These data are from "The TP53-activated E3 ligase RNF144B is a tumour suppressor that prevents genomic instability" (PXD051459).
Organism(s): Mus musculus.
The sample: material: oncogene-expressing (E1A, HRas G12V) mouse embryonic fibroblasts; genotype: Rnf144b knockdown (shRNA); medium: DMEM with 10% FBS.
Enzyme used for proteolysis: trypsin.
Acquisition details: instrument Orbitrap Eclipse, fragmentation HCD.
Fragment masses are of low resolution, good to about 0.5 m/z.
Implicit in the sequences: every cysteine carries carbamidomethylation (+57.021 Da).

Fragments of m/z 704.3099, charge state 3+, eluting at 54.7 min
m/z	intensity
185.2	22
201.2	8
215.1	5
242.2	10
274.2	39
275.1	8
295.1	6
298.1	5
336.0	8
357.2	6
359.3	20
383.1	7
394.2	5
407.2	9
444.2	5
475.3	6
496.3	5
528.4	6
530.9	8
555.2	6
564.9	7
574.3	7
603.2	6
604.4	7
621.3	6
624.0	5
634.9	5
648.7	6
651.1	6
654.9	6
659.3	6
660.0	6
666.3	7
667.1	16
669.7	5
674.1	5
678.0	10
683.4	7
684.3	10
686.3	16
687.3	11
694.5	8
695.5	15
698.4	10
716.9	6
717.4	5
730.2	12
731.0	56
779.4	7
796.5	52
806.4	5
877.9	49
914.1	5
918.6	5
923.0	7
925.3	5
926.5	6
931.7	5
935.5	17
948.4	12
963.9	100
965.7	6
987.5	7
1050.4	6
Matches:
  ALGDYMGASCHACIGGTN(deam)VR	0.90
Molecular formula: C85H135N27O30S3 | Mass error: +2.3 ppm | Explained intensity: 55% | Backbone bonds with an ion: 10 of 19 | Protein's organism: Mus musculus | Neutral mass: 2109.908 Da
Peak assignments:
- 185.2: b2
- 242.2: b3
- 274.2: y2
- 357.2: b4
- 359.3: y7^2+
- 604.4: y6
- 667.1: y12^2+
- 717.4: y7
- 731.0: y14^2+
- 779.4: b8
- 796.5: y15^2+
- 877.9: y16^2+
- 935.5: y17^2+
- 948.4: y9
- 963.9: y18^2+